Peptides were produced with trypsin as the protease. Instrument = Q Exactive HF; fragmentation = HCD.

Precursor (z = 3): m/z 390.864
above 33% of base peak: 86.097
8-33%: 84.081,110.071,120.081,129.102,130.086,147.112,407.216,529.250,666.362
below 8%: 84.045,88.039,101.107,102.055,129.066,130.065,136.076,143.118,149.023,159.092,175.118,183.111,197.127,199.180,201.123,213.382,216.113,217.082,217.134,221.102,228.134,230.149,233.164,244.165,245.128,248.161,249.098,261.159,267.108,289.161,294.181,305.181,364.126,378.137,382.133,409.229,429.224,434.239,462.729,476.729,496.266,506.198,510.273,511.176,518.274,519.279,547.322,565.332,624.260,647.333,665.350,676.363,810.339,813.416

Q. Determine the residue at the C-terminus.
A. Lysine, symbol K.

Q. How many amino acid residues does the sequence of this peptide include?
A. 9 amino acid residues.

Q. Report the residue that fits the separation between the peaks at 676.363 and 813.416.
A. Gap: 137.053 | Match: histidine (H) | Residue mass: 137.059

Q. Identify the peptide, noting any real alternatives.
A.
1) IDEHELWTK	very high

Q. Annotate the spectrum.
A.
- 147.112: y1
- 248.161: y2
- 434.239: y3
- 547.322: y4
- 676.363: y5
- 813.416: y6
- 407.216: y6(2+)
- 529.250: y8(2+)
- 624.260: b5
- 129.102: y1-H2O
- 130.086: y1-NH3
- 230.149: y2-H2O
- 462.729: y7-H2O(2+)
- 201.123: a2
- 249.098: internal EH-H2O
- 267.108: internal EH
- 364.126: internal DEH-H2O
- 382.133: internal DEH
- 511.176: internal DEHE
- 84.045: imm(E-H2O)
- 84.081: imm(K-NH3)
- 86.097: imm(L/I)
- 88.039: imm(D)
- 101.107: imm(K)
- 102.055: imm(E)
- 110.071: imm(H)
- 159.092: imm(W)

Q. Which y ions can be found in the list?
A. y1, y2, y3, y4, y5, y6 and y8.

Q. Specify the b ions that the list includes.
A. b5.